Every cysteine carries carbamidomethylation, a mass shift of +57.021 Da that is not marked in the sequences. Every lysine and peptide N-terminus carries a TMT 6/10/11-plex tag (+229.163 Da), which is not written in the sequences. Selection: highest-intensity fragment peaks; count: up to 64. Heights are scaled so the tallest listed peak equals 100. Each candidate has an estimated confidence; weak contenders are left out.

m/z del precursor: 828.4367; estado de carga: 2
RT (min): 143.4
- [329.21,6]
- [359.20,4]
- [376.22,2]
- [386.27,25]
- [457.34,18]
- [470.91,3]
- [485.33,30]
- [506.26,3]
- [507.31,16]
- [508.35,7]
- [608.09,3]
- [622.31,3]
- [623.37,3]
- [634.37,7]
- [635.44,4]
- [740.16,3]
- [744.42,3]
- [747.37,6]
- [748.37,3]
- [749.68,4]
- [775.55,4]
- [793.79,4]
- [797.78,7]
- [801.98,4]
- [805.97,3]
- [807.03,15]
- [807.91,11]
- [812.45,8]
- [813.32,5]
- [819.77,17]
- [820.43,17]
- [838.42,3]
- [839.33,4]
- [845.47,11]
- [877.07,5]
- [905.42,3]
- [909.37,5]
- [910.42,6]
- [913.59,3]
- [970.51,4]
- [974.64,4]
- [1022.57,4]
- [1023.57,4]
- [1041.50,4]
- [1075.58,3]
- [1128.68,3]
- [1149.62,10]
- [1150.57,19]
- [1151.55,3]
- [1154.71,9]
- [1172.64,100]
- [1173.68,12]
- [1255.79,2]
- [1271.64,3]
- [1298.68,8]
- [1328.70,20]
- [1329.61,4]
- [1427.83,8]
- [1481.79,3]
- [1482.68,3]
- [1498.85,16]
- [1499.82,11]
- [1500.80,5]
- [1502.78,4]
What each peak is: 376.22 -> y1 +K; 507.31 -> y2 +M; 622.31 -> y3 +D; 838.42 -> y5 +SE; 909.37 -> y6 +A; 1022.57 -> y7 +L; 1150.57 -> y8 +Q; 506.26 -> b2 +EF; 634.37 -> b3 +Q; 747.37 -> b4 +L; 905.42 -> b6 +AS; 1149.62 -> b8 +ED; 819.77 -> parent-H2O++; 508.35 -> y2 isotope; 635.44 -> b3 isotope; 748.37 -> b4 isotope; 1151.55 -> y8 isotope
Interpretation: EFQLASEDMK
Conf.: confident, 99%
Chemical formula: C67[13C]8H120N14[15N]2O23S
Theoretical neutral mass: 1654.8642 Da
Precursor mass error: -3.2 ppm
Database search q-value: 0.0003
Organism: Rattus norvegicus
Neutral mass: 1654.859 Da
Termini: one end was not made by the enzyme
Residues the ladder does not order: E1-F2

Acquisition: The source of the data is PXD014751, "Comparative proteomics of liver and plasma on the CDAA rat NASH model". The biological source of the sample is Rattus norvegicus. Sample conditions: strain: Han Wistar (RjHan:WI); time: 12 weeks on diet; diet: CDAA and CSAA animals mixed in one TMT plex. The protein sample was treated with trypsin for digestion. The mass spectrometer used was Orbitrap Fusion Lumos, with CID as the fragmentation method. The fragment scans are low resolution (about ±0.5 m/z).